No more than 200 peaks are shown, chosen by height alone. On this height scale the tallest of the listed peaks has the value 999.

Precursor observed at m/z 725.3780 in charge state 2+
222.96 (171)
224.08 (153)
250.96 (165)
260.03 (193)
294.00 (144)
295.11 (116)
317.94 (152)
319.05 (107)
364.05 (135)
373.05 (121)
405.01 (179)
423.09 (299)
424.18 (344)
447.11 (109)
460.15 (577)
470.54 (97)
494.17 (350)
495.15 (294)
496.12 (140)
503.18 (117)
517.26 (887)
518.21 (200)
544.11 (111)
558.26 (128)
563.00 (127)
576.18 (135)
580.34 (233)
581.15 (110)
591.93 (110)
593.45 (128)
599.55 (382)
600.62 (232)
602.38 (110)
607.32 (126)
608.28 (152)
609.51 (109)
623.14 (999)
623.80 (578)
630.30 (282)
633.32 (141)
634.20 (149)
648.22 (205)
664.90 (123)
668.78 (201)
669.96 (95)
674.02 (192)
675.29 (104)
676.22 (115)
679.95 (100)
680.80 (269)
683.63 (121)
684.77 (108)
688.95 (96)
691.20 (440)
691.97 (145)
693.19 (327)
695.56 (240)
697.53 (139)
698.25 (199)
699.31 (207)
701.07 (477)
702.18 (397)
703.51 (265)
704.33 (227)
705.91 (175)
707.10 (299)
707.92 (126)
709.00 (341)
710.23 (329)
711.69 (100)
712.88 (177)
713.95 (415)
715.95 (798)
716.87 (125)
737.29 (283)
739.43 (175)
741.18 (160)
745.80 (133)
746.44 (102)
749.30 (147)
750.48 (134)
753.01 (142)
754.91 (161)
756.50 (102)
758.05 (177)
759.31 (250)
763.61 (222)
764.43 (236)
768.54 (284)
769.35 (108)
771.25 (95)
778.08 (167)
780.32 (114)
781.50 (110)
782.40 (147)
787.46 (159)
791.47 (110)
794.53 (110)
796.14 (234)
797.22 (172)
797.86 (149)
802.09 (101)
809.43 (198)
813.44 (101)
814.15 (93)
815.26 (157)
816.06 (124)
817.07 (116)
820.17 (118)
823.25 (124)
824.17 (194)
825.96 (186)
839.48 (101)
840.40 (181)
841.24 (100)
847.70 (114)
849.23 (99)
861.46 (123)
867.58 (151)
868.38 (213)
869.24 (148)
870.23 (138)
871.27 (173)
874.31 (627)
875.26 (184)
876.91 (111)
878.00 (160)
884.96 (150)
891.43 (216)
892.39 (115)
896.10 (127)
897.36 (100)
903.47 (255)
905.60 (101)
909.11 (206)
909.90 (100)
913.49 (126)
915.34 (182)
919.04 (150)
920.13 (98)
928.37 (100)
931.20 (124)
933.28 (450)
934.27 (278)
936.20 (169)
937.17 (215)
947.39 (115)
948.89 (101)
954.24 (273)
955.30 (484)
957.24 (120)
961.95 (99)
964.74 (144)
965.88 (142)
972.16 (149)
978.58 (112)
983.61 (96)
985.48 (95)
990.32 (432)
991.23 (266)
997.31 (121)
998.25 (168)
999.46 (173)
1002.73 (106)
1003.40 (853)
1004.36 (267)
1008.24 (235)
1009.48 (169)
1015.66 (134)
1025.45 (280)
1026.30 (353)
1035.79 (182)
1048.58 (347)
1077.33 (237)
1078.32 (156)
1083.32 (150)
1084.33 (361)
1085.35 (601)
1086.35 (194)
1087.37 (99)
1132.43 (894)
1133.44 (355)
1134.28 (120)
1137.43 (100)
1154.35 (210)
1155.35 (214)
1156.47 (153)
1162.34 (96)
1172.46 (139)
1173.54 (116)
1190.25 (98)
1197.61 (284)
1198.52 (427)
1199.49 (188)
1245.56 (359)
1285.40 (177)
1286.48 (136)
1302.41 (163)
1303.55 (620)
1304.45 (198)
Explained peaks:
  260.03 y2 +LK
  460.15 y4 +SI
  517.26 y5 +G
  630.30 y6 +L
  759.31 y7 +E
  874.31 y8 +D
  1003.40 y9 +E
  1132.43 y10 +E
  1245.56 y11 +I
  623.14 y11^2
  447.11 b4
  576.18 b5 +E
  691.20 b6 +D
  820.17 b7 +E
  933.28 b8 +L
  990.32 b9 +G
  1077.33 b10 +S
  1303.55 b12 +IL
  1172.46 b11-18
  518.21 y5 M+1
  875.26 y8 M+1
  934.27 b8 M+1
  991.23 b9 M+1
  1004.36 y9 M+1
  1078.32 b10 M+1
  1133.44 y10 M+1
  1173.54 b11-18 M+1
  1304.45 b12 M+1
Best hit: GFIEEDELGSILK
Confidence: 99%
Also possible: none
Chemical formula: C65H104N14O23 | Precursor mass error: +1.1 ppm | Intensity explained: 25% | Bond coverage: 11 of 12 | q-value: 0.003 | Residues the ladder does not order: G1-F2

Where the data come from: Protease for the digest: trypsin. Method used for fragmentation: CID. Fragment tolerance: 0.5 m/z.